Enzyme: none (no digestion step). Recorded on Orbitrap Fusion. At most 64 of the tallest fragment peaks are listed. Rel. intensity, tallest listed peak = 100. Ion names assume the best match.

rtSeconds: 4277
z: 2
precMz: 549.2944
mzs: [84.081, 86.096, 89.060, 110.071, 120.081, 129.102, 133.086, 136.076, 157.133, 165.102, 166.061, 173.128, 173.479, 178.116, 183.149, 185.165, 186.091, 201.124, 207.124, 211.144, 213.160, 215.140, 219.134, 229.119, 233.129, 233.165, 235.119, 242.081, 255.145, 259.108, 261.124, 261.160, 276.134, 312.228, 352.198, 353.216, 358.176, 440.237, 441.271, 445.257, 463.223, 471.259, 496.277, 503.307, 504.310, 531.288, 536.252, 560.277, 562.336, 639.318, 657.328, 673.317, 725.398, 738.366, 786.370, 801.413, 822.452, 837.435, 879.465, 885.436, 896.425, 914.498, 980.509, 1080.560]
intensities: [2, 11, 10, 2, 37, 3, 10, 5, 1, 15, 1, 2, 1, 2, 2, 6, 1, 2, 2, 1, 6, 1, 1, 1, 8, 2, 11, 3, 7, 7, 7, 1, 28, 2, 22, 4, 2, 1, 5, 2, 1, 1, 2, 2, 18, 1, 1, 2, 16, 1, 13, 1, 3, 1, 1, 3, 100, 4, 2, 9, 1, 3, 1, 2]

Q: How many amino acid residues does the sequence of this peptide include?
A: Residues: 9.

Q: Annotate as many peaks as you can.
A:
y2	255.145
y3	352.198
y5	562.336
y6	725.398
y7	822.452
b2	276.134
b4	536.252
b8	980.509
b2-NH3	259.108
int(PL-CO)	183.149
int(PH-CO)	207.124
int(PL)	211.144
int(PY-CO)	233.129
int(PH)	235.119
int(PY)	261.124
int(PYP)	358.176
int(PLPH)	445.257
int(PYPL)	471.259
immonium L/I	86.096
immonium H	110.071
immonium F	120.081
immonium Y	136.076

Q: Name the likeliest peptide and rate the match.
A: FQPYPLPHV
ID confidence: 99%
Not ruled out: none close

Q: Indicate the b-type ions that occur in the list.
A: b2, b4 and b8.

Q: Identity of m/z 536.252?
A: The ion observed at m/z 536.252 is b4. It represents the first 4 residues (FQPY), charge 1+.

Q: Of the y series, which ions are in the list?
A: y2, y3, y5, y6 and y7.

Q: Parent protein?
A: Dual specificity protein kinase CLK3 (CLK3, P49761), residues 252 to 260.